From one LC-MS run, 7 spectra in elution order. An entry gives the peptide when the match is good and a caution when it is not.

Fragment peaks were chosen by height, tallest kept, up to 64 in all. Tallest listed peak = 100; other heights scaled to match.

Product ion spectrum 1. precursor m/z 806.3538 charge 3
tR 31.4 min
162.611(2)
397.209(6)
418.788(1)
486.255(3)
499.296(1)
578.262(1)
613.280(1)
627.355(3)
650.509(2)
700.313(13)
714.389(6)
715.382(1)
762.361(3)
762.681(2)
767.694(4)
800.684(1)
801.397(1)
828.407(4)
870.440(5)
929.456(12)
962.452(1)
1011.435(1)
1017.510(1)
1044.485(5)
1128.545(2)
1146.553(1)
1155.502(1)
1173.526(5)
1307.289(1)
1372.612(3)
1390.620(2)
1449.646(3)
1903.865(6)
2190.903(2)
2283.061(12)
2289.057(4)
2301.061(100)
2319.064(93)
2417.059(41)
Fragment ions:
- y3 +SYK, 397.21
- y5 +TD, 613.28
- y6 +S, 700.31
- y7 +K, 828.41
- y8 +T, 929.46
- y9 +D, 1044.49
- y10 +E, 1173.53
- y12 +FE, 1449.65
- b4, 499.30
- b5 +Q, 627.36
- b6 +S, 714.39
- y10-H2O, 1155.50
- y10-H2O²⁺, 578.26
- b8-H3PO4, 870.44
- b9-H3PO4, 1017.51
- b10-H3PO4, 1146.55
- b12-H3PO4, 1390.62
- p-NH3³⁺, 800.68
- p, 2417.06
Peptide: RLTQQSSS[Phospho]FEEDTKSTDSYK (0.50); RLTQQSS[Phospho]SFEEDTKSTDSYK (0.45)
Neutral mass: 2416.040 Da

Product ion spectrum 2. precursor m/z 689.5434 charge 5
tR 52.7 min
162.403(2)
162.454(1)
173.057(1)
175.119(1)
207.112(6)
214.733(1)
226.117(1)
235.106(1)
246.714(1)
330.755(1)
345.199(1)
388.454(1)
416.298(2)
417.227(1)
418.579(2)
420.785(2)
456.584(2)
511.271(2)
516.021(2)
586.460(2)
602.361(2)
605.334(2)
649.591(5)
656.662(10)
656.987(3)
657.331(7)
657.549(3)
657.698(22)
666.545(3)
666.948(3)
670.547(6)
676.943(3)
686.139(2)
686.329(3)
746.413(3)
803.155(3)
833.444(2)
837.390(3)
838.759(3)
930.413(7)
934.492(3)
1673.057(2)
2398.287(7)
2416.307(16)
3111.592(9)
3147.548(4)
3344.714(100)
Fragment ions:
- y1 +R, 175.12
- y3 +IK, 416.30
- y5 +GE, 602.36
- y6²⁺ +S, 345.20
- y7 +G, 746.41
- y8 +S, 833.44
- y8²⁺, 417.23
- y9 +T, 934.49
- y22, 2416.31
- b2 +SF, 235.11
- y22-H2O, 2398.29
- y28-H3PO4, 3111.59
- b8-H3PO4, 930.41
- a2, 207.11
- p-NH3⁵⁺, 686.14
Peptide: SFM[Oxidation]ERPPS[Phospho]PDRPSLPLRPQPQTSGSGEIKR (0.80); SFM[Oxidation]ERPPSPDRPS[Phospho]LPLRPQPQTSGSGEIKR (0.05)
From protein: Calmodulin-regulated spectrin-associated protein 2-like isoform X1 (LOC113040011, A0A6P6J1R9) | Neutral mass: 3442.681 Da

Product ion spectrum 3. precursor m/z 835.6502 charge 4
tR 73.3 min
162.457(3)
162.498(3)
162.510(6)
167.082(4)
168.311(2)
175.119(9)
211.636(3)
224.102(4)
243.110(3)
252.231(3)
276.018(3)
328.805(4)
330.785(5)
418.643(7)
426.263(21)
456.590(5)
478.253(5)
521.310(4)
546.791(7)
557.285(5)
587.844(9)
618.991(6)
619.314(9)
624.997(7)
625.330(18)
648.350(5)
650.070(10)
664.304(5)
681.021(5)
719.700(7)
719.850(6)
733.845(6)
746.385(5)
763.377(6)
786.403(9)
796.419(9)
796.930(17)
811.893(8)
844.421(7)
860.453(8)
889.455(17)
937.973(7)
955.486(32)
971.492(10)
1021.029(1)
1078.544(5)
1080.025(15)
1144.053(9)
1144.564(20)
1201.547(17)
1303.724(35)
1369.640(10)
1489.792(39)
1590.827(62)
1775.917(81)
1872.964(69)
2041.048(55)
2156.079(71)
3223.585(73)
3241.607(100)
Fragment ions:
- y1 +R, 175.12
- y7²⁺, 426.26
- y10²⁺ +SVH, 587.84
- y11 +E, 1303.72
- y13 +AD, 1489.79
- y14 +T, 1590.83
- y16 +GQ, 1775.92
- y17 +P, 1872.96
- y17³⁺, 625.00
- b9, 955.49
- b11 +MD, 1201.55
- y18-H3PO4²⁺, 971.49
- y19-H3PO4, 2041.05
- y19-H3PO4²⁺, 1021.03
- y20-H3PO4, 2156.08
- y20-H3PO4²⁺, 1078.54
- y21-H3PO4²⁺, 1144.05
- b13-H3PO4, 1369.64
- b14-H3PO4²⁺, 733.85
- GGQ internal, 243.11
- PVNIP internal, 521.31
- y21-H3PO4²⁺ isotope, 1144.56
Peptide: KINDLEGGQMDVS[Phospho]PGQTADESVHPVNIPRR (0.90)
Intensity explained: 58% | Cleavages seen: 10 of 29 | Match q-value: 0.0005 | From protein: Unconventional myosin-Va (LOC113061820, A0A6P6LTF3) | Neutral mass: 3338.572 Da | Residues whose order the peaks leave open: K1-Q9, M10-D11, V12-S13, G15-Q16, A18-D19, S21-H23, P24-R29

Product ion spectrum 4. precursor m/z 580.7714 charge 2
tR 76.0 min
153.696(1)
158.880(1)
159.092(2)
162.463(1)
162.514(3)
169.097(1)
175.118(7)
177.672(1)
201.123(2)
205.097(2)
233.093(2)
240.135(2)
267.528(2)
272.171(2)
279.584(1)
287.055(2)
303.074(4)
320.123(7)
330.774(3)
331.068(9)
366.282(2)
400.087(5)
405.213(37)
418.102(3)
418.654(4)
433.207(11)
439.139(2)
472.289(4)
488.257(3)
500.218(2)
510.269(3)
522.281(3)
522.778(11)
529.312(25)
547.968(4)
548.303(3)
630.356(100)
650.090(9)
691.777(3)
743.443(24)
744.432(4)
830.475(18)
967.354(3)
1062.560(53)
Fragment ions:
- y1 +R, 175.12
- y4 +PIS, 472.29
- y5 +G, 529.31
- y6 +T, 630.36
- y7 +I, 743.44
- y8 +S, 830.48
- b2 +S[Phospho]Y, 331.07
- b3 +S, 418.10
- b2-H3PO4, 233.09
- b3-H3PO4, 320.12
- b3-H2O, 400.09
- b4-H3PO4, 433.21
- a2, 303.07
- SI internal, 201.12
Peptide: S[Phospho]YSITGPISR (0.99)
Intensity explained: 56% | Cleavages seen: 6 of 9 | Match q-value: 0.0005 | Neutral mass: 1159.528 Da | Residues whose order the peaks leave open: S1-Y2, P7-S9

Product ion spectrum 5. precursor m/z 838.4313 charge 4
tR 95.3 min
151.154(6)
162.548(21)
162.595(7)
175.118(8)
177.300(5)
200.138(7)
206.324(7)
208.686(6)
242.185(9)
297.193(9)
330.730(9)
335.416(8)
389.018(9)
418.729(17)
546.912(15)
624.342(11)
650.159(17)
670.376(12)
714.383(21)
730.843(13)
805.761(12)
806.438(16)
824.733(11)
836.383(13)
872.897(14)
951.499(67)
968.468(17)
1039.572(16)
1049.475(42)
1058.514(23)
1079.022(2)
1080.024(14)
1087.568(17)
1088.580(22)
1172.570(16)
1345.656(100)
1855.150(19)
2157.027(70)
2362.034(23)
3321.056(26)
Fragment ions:
- y1 +R, 175.12
- y6, 714.38
- y9 +PAS[Phospho], 1049.48
- y12 +PAK, 1345.66
- y13²⁺ +D, 730.84
- b2 +LK, 242.19
- b6, 670.38
- b9 +IQQ, 1039.57
- b20²⁺, 1087.57
- y9-H3PO4, 951.50
- y12-H3PO4²⁺, 624.34
- AK internal, 200.14
- PAK internal, 297.19
Peptide: LKEGEIIQQPAEEAIQIDPAKPAS[Phospho]PQSNLR (0.90)
Intensity explained: 44% | Cleavages seen: 9 of 29 | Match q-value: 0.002 | From protein: KN motif and ankyrin repeat domain-containing protein 2 (LOC113082789, A0A6P6NN71) | Neutral mass: 3349.696 Da | Residues whose order the peaks leave open: L1-K2, E3-I6, I7-Q9, P10-I17, P19-A20, P22-S24, P25-L29

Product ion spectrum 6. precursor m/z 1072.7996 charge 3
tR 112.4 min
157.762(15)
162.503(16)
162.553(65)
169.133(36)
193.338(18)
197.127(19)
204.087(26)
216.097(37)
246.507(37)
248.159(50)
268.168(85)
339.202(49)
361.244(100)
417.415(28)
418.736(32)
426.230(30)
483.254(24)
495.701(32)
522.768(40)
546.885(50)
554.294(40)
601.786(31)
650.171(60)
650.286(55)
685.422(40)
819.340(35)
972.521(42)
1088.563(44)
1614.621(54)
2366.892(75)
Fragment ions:
- y2 +TK, 248.16
- y3 +L, 361.24
- y7, 685.42
- b2 +SQ, 216.10
- b5 +PVA, 483.25
- b6 +A, 554.29
- PVAA internal, 339.20
- PAVTG internal, 426.23
Peptide: SQPVAAPAVTGSDETT[Phospho]PTGS[Phospho]DDGTEGGPILTK (0.10); SQPVAAPAVTGS[Phospho]DETT[Phospho]PTGSDDGTEGGPILTK (0.05); SQPVAAPAVT[Phospho]GSDETT[Phospho]PTGSDDGTEGGPILTK (0.05); SQPVAAPAVTGSDETT[Phospho]PT[Phospho]GSDDGTEGGPILTK (0.05)
Neutral mass: 3215.377 Da

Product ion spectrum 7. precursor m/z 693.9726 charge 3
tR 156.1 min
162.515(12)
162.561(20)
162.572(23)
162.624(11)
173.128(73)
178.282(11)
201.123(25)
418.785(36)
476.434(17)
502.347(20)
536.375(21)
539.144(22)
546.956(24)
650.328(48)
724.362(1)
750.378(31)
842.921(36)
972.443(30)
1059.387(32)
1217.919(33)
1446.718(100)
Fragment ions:
- y6, 750.38
- y12, 1446.72
- b2 +SL, 201.12
- a2, 173.13
Peptide: SLVS[Phospho]S[Phospho]PEDLNKDFEALR (0.55); S[Phospho]LVSS[Phospho]PEDLNKDFEALR (0.05)
Neutral mass: 2078.896 Da

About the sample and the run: Taxonomy: Carassius carassius. Experimental condition: material: brain; extract: phosphopeptides (TiO2 enrichment). Proteolytic enzyme: trypsin. Source instrument: Q Exactive.